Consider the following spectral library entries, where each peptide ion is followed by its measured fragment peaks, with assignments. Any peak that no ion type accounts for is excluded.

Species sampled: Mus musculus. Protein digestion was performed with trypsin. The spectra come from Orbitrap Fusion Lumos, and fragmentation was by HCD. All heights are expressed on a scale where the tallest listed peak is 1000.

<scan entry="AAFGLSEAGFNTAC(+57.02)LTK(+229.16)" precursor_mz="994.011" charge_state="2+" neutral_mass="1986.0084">
<m_z>120.081 205.097 216.098 217.082 230.170 258.145 270.109 276.134 288.119 347.172 376.276 477.324 590.408 750.439 821.476 922.523 1019.544 1036.566 1037.569 1183.634 1184.637 1223.637 1240.656 1311.693 1527.768</m_z>
<rel_int>725 207 109 130 643 109 154 338 157 321 949 1000 596 958 643 459 130 488 505 173 236 112 413 287 113</rel_int>
<ann>"imm. F" "internal-FG" "internal-NT" "internal-SE" "whole tag" "internal-GLS" "internal-SEA-H2O" "internal-AFG" "internal-SEA" "b4" "y1" "y2" "y3" "y4" "y5" "y6" "y7-NH3" "y7" "y7+i" "y8" "y8+i" "y9-NH3" "y9" "y10" "y12"</ann>
</scan>
Match probability: 99%